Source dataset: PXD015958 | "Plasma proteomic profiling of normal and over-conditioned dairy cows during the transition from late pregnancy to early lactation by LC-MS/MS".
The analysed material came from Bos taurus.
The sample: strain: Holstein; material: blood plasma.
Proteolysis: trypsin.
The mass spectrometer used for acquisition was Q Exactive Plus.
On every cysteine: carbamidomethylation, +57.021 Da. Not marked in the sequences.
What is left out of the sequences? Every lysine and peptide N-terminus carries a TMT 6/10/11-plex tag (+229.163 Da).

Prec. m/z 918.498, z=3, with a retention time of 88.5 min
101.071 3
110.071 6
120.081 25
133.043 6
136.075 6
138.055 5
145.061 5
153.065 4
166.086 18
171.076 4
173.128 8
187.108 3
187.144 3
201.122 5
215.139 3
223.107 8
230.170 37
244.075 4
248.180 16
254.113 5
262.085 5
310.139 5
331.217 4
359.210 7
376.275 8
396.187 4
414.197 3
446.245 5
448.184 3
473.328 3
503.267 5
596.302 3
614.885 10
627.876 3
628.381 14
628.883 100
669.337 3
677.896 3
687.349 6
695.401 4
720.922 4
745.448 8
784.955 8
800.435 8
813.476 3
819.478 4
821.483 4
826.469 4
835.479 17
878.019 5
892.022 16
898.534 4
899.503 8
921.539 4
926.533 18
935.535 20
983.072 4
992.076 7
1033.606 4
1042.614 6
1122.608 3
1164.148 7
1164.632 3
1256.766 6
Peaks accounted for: 166.086 (y1); 223.107 (y2); 310.139 (y3); 359.210 (b1); 446.245 (b2); 503.267 (b3); 687.349 (b5); 800.435 (b6); 899.503 (b7); 1256.766 (b8); 628.883 (b8^2+); 720.922 (b10^2+); 784.955 (b11^2+); 835.479 (b12^2+); 892.022 (b13^2+); 935.535 (b14^2+); 992.076 (b15^2+); 1122.608 (b17^2+); 669.337 (b5-H2O); 826.469 (b12-H2O^2+); 926.533 (b14-H2O^2+); 983.072 (b15-H2O^2+); 1033.606 (b16-H2O^2+); 1164.148 (b18-H2O^2+); 1164.632 (b18-NH3^2+); 331.217 (a1); 145.061 (internal SG); 173.128 (internal SL-CO); 187.108 (internal VS); 187.144 (internal TL-CO); 201.122 (internal SL); 215.139 (internal TL); 244.075 (internal TC-H2O); 262.085 (internal TC); 414.197 (internal PSQT); 448.184 (internal CTVS); 101.071 (imm. Q); 120.081 (imm. F); 133.043 (imm. C(cam)); 230.170 (cleaved tag)
Match: ESGPSLVKPSQTLSLTCTVSGF
Confidence: 99%
Modified residues: only the fixed ones; Chemical formula: C115[13C]8H203N27[15N]2O39S; Cleavages seen: 17 of 21; Measured neutral mass: 2752.472 Da